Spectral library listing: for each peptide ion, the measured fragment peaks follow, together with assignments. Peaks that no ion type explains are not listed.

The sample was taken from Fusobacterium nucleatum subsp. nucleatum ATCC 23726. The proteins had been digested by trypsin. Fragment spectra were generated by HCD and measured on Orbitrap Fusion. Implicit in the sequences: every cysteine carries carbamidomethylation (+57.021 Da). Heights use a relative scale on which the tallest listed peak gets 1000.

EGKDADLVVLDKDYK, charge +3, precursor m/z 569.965
(147.1126,559) "y1"
(310.1779,1000) "y2"
(359.1588,198) "internal DKD"
(412.1867,202) "b4-H2O"
(425.2023,222) "y3"
(472.2444,426) "internal LDKD"
(553.2950,419) "y4"
(598.2498,513) "b6-H2O"
(599.2421,201) "b6-NH3"
(616.2585,349) "b6"
(668.3268,618) "y5"
(711.3359,591) "b7-H2O"
(729.3465,595) "b7"
(781.4105,847) "y6"
(810.4007,318) "b8-H2O"
(828.4125,268) "b8"
(880.4810,869) "y7"
Confidence in the match: very high

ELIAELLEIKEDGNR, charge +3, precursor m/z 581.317
(157.1337,81) "internal IA-CO"
(173.0918,80) "internal AE-CO"
(175.1185,89) "y1"
(185.1285,156) "internal IA"
(199.1808,140) "internal LI-CO"
(201.0869,351) "internal AE"
(215.1393,1000) "a2"
(225.1236,140) "b2-H2O"
(227.1759,124) "internal LI"
(242.1854,38) "internal IK"
(243.1344,566) "b2"
(314.1720,581) "internal IAE"
(338.2086,273) "b3-H2O"
(346.1843,416) "y3"
(351.1665,27) "y6-NH3(2+)"
(356.2197,211) "b3"
(359.6798,94) "y6(2+)"
(399.2598,76) "a4"
(409.2461,86) "b4-H2O"
(416.2205,91) "y7(2+)"
(427.2569,185) "b4"
(461.2123,182) "y4"
(471.7358,184) "y8-H2O(2+)"
(480.7418,96) "y8(2+)"
(485.2621,52) "internal ELLE"
(537.2850,354) "y9(2+)"
(556.2987,127) "b5"
(572.2483,44) "y5-H2O"
(573.2279,28) "y5-NH3"
(590.2543,424) "y5"
(593.8271,299) "y10(2+)"
(641.3693,39) "b11(2+)"
(649.3439,110) "y11-H2O(2+)"
(651.3754,44) "b6-H2O"
(658.3475,312) "y11(2+)"
(669.3849,48) "b6"
(685.3556,48) "y12-NH3(2+)"
(693.8660,635) "y12(2+)"
(701.3248,34) "y6-NH3"
(718.3497,700) "y6"
(750.4086,186) "y13(2+)"
(831.4337,593) "y7"
(942.4594,73) "y8-H2O"
(960.4751,675) "y8"
(1073.5568,384) "y9"
(1186.6418,97) "y10"
(1315.6859,30) "y11"
Confidence in the match: very high

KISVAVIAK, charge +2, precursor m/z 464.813
(101.1071,61) "a1"
(129.1022,1000) "y1-H2O"
(130.0860,108) "y1-NH3"
(143.1181,34) "internal VA-CO"
(147.1127,212) "y1"
(159.1131,18) "internal SV-CO"
(171.1130,51) "internal VA"
(187.1078,39) "internal SV"
(200.1396,53) "y2-H2O"
(201.1245,37) "y2-NH3"
(213.1607,19) "internal VI"
(214.1918,62) "a2"
(218.1501,255) "y2"
(224.1763,56) "b2-H2O"
(225.1612,45) "b2-NH3"
(242.1867,56) "b2"
(258.1457,234) "internal SVA"
(270.1821,29) "internal VAV"
(282.1824,32) "internal ISV-H2O"
(284.1975,62) "internal AVI"
(300.1926,28) "internal ISV"
(312.1927,30) "b3-NH3"
(329.2185,99) "b3"
(331.2349,214) "y3"
(357.2142,358) "internal SVAV"
(371.2298,99) "internal ISVA"
(383.2640,20) "internal VAVI"
(430.3029,73) "y4"
(456.3020,46) "p-NH3(2+)"
(482.2982,45) "b5-NH3"
(499.3224,51) "b5"
(501.3412,97) "y5"
(581.3712,36) "b6-NH3"
(598.3933,127) "b6"
(600.4070,53) "y6"
(687.4399,431) "y7"
(711.4745,37) "b7"
(800.5230,136) "y8"
Confidence in the match: very high